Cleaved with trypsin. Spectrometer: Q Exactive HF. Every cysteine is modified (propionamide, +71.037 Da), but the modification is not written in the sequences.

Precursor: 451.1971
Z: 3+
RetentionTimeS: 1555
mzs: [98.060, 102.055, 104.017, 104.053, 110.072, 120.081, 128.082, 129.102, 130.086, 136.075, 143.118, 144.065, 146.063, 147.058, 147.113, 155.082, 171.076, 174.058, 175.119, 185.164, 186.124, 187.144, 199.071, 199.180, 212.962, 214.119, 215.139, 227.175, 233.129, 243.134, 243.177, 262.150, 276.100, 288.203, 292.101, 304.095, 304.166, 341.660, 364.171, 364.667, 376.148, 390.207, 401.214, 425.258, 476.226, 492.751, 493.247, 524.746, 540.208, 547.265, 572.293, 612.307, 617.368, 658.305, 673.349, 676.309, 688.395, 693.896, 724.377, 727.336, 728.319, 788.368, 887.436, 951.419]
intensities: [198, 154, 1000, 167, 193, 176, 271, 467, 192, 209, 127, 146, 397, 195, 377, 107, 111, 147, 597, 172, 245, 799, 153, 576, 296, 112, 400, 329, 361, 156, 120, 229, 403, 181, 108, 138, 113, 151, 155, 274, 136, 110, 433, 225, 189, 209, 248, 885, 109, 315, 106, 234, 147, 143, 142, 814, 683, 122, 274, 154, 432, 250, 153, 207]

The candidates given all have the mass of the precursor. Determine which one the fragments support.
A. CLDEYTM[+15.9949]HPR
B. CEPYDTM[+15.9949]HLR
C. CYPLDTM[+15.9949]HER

B; CEPYDTM[+15.9949]HLR. Count of matched b and y ions: 1 for A, 10 for B and 2 for C.

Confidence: 0.99
Fragment assignments: y8²⁺ 524.75 | y1 175.12 | a2 276.10 | y6 788.37 | y3 425.26 | y8-CH4SO²⁺ 492.75 | Y immonium 136.08 | y7 951.42 | a1 147.06 | H immonium 110.07 | y7²⁺ 476.23 | y2 288.20 | M immonium 104.05 | E immonium 102.06 | y7-CH4SO 887.44 | y5 673.35 | b2 304.10 | int(PYD) 376.15 | y4 572.29